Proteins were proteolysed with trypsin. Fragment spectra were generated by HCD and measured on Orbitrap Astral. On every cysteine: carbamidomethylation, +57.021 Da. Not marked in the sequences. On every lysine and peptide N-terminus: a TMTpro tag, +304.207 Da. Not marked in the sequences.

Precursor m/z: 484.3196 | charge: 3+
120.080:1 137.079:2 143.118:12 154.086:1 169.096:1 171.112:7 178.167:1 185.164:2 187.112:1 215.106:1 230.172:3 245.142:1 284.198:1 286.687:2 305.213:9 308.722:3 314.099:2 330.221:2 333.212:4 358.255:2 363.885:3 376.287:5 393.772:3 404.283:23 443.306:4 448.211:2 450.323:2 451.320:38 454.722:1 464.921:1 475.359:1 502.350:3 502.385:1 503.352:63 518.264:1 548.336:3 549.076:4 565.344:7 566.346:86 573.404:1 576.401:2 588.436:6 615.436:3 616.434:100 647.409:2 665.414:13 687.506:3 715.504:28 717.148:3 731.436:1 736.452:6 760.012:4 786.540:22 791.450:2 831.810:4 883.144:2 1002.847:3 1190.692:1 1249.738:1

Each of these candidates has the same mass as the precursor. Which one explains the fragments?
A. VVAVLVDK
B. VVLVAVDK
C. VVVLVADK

Final answer: B, VVLVAVDK. b and y ions matched to peaks: 7 for A, 10 for B and 6 for C.

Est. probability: 99%
Peak annotations:
616.434,b3
566.346,y2
503.352,b2
451.320,y1
715.504,b4
404.283,b1
786.540,b5
665.414,y3
143.118,int. VA-CO
305.213,tag ion
171.112,int. VA
736.452,y4
588.436,a3
376.287,a1
333.212,y3++
548.336,y2-H2O
687.506,a4
647.409,y3-H2O
475.359,a2
284.198,int. LVA